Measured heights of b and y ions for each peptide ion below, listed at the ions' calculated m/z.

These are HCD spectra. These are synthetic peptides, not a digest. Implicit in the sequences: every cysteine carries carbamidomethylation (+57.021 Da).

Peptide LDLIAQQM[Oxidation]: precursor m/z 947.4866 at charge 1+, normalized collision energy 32
- MZ=166.0532|INT=330 y1
- MZ=229.1183|INT=240 b2
- MZ=294.1118|INT=739 y2
- MZ=342.2024|INT=999 b3
- MZ=422.1704|INT=200 y3
- MZ=455.2864|INT=210 b4
- MZ=493.2075|INT=250 y4
- MZ=526.3235|INT=170 b5
- MZ=606.2916|INT=60 y5
- MZ=654.3821|INT=100 b6
- MZ=782.4407|INT=60 b7

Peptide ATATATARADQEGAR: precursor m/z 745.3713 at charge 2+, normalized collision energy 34
- MZ=173.0921|INT=210 b2
- MZ=175.1190|INT=440 y1
- MZ=244.1292|INT=50 b3
- MZ=246.1561|INT=30 y2
- MZ=303.1775|INT=609 y3
- MZ=345.1768|INT=170 b4
- MZ=416.2140|INT=60 b5
- MZ=432.2201|INT=50 y4
- MZ=451.7256|INT=30 y8^2
- MZ=487.2441|INT=40 y9^2
- MZ=517.2617|INT=20 b6
- MZ=529.7649|INT=10 b11^2
- MZ=537.7679|INT=30 y10^2
- MZ=560.2787|INT=999 y5
- MZ=573.2865|INT=40 y11^2
- MZ=588.2988|INT=20 b7
- MZ=622.7969|INT=10 b13^2
- MZ=623.8104|INT=50 y12^2
- MZ=659.3289|INT=80 y13^2
- MZ=675.3057|INT=90 y6
- MZ=709.8528|INT=30 y14^2
- MZ=746.3428|INT=230 y7
- MZ=815.4370|INT=30 b9
- MZ=930.4639|INT=729 b10
- MZ=1058.5225|INT=110 b11
- MZ=1187.5651|INT=230 b12
- MZ=1244.5865|INT=40 b13
- MZ=1315.6237|INT=120 b14

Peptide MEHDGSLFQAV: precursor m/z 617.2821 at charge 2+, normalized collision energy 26
- MZ=118.0863|INT=290 y1
- MZ=189.1234|INT=709 y2
- MZ=317.1819|INT=160 y3
- MZ=385.6605|INT=60 b7^2
- MZ=398.1493|INT=60 b3
- MZ=459.1947|INT=250 b8^2
- MZ=513.1762|INT=70 b4
- MZ=523.2240|INT=679 b9^2
- MZ=558.7426|INT=460 b10^2
- MZ=657.2297|INT=190 b6
- MZ=770.3138|INT=849 b7
- MZ=917.3822|INT=999 b8
- MZ=1045.4408|INT=879 b9
- MZ=1116.4779|INT=280 b10

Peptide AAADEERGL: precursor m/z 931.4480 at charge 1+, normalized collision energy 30
- MZ=143.0815|INT=40 b2
- MZ=214.1186|INT=50 b3
- MZ=329.1456|INT=110 b4
- MZ=345.2245|INT=330 y3
- MZ=458.1881|INT=60 b5
- MZ=474.2671|INT=549 y4
- MZ=587.2308|INT=60 b6
- MZ=603.3097|INT=999 y5
- MZ=743.3318|INT=350 b7
- MZ=800.3533|INT=50 b8

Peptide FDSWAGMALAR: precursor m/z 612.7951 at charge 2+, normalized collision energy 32
- MZ=175.1190|INT=70 y1
- MZ=246.1561|INT=60 y2
- MZ=263.1026|INT=300 b2
- MZ=350.1347|INT=160 b3
- MZ=359.2401|INT=50 y3
- MZ=430.2773|INT=130 y4
- MZ=438.2314|INT=10 y8^2
- MZ=561.3177|INT=80 y5
- MZ=607.2511|INT=10 b5
- MZ=618.3392|INT=909 y6
- MZ=689.3763|INT=999 y7
- MZ=875.4556|INT=240 y8
- MZ=962.4877|INT=330 y9
- MZ=1077.5146|INT=120 y10

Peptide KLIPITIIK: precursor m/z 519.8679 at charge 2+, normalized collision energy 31
- MZ=147.1128|INT=160 y1
- MZ=242.1863|INT=130 b2
- MZ=260.1969|INT=90 y2
- MZ=342.7364|INT=20 y6^2
- MZ=355.2704|INT=220 b3
- MZ=373.2809|INT=30 y3
- MZ=399.2784|INT=20 y7^2
- MZ=474.3286|INT=90 y4
- MZ=587.4127|INT=20 y5
- MZ=666.4549|INT=30 b6
- MZ=684.4655|INT=999 y6
- MZ=779.5389|INT=90 b7
- MZ=797.5495|INT=559 y7
- MZ=910.6335|INT=290 y8

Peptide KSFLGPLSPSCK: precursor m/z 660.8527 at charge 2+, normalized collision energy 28
- MZ=147.1128|INT=120 y1
- MZ=216.1343|INT=150 b2
- MZ=307.1435|INT=160 y2
- MZ=346.1758|INT=40 y6^2
- MZ=363.2027|INT=90 b3
- MZ=394.1755|INT=60 y3
- MZ=394.7022|INT=10 y7^2
- MZ=423.2129|INT=10 y8^2
- MZ=476.2867|INT=330 b4
- MZ=479.7549|INT=20 y9^2
- MZ=491.2282|INT=599 y4
- MZ=533.3082|INT=190 b5
- MZ=553.2892|INT=40 y10^2
- MZ=578.2603|INT=290 y5
- MZ=630.3610|INT=20 b6
- MZ=691.3444|INT=20 y6
- MZ=743.4450|INT=120 b7
- MZ=788.3971|INT=529 y7
- MZ=830.4771|INT=280 b8
- MZ=845.4186|INT=999 y8
- MZ=927.5298|INT=10 b9
- MZ=958.5026|INT=320 y9
- MZ=1014.5618|INT=90 b10
- MZ=1105.5710|INT=270 y10
- MZ=1174.5925|INT=130 b11
- MZ=1192.6030|INT=500 y11

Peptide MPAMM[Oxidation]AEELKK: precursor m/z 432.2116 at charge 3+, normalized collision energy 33
- MZ=147.1128|INT=999 y1
- MZ=229.1005|INT=76 b2
- MZ=275.2078|INT=640 y2
- MZ=300.1376|INT=749 b3
- MZ=359.2107|INT=33 y6^2
- MZ=388.2918|INT=423 y3
- MZ=431.1781|INT=358 b4
- MZ=432.7284|INT=239 y7^2
- MZ=498.2487|INT=326 y8^2
- MZ=517.3344|INT=478 y4
- MZ=533.7672|INT=304 y9^2
- MZ=578.2135|INT=152 b5
- MZ=582.2936|INT=956 y10^2
- MZ=646.3770|INT=369 y5
- MZ=649.2506|INT=76 b6
- MZ=717.4141|INT=739 y6
- MZ=864.4495|INT=380 y7
- MZ=995.4900|INT=271 y8
- MZ=1066.5271|INT=261 y9

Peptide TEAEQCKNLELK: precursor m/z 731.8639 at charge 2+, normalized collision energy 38
- MZ=147.1128|INT=500 y1
- MZ=231.0975|INT=999 b2
- MZ=260.1969|INT=450 y2
- MZ=302.1347|INT=300 b3
- MZ=389.2395|INT=80 y3
- MZ=431.1772|INT=90 b4
- MZ=502.3235|INT=90 y4
- MZ=559.2358|INT=20 b5
- MZ=581.3002|INT=50 y9^2
- MZ=616.3665|INT=190 y5
- MZ=616.8188|INT=50 y10^2
- MZ=681.3401|INT=10 y11^2
- MZ=744.4614|INT=120 y6
- MZ=847.3615|INT=20 b7
- MZ=904.4921|INT=160 y7
- MZ=961.4044|INT=90 b8
- MZ=1032.5507|INT=80 y8
- MZ=1074.4884|INT=40 b9
- MZ=1161.5933|INT=60 y9
- MZ=1232.6304|INT=110 y10

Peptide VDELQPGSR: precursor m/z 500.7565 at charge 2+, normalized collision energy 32
- MZ=175.1190|INT=40 y1
- MZ=208.6162|INT=10 y4^2
- MZ=215.1026|INT=320 b2
- MZ=319.1725|INT=30 y3
- MZ=344.1452|INT=300 b3
- MZ=416.2252|INT=999 y4
- MZ=457.2293|INT=70 b4
- MZ=544.2838|INT=290 y5
- MZ=585.2878|INT=10 b5
- MZ=657.3679|INT=230 y6
- MZ=786.4105|INT=260 y7
- MZ=901.4374|INT=280 y8

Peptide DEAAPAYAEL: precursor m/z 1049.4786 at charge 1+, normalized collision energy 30
- MZ=245.0768|INT=340 b2
- MZ=261.1445|INT=90 y2
- MZ=316.1139|INT=679 b3
- MZ=387.1510|INT=350 b4
- MZ=484.2038|INT=110 b5
- MZ=495.2449|INT=130 y4
- MZ=555.2409|INT=150 b6
- MZ=663.3348|INT=999 y6
- MZ=718.3043|INT=200 b7
- MZ=789.3414|INT=110 b8